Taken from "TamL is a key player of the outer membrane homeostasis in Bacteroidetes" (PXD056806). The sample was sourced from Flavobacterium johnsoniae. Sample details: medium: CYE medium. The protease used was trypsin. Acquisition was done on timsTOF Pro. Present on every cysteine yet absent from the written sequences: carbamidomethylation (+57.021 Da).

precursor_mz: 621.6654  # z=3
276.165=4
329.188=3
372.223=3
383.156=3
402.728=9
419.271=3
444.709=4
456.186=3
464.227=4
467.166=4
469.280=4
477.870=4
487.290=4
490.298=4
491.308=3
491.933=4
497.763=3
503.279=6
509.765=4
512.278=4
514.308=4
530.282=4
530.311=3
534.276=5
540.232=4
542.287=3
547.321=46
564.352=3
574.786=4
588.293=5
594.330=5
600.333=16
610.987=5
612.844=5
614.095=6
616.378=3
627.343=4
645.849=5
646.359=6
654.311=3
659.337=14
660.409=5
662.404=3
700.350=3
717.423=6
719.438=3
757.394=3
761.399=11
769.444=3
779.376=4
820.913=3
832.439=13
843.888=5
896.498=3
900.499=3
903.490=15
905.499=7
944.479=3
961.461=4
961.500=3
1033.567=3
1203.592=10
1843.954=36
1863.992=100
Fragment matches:
* 276.165 = y2
* 372.223 = y3-NH3
* 469.280 = b4-CH4SO
* 490.298 = y4
* 547.321 = y5
* 600.333 = parent-CH4SO^3
* 646.359 = b5
* 660.409 = y6
* 717.423 = y7
* 832.439 = b6
* 896.498 = b7-CH4SO
* 903.490 = y9
* 1203.592 = b10
Best hit: KKEM(+15.99)IWQGEGIGTLTR
Est. probability: 0.70
Alternative assignments: KKEM(+15.99)IWQGEGLGTLTR (0.25)
Leucine and isoleucine cannot be told apart here.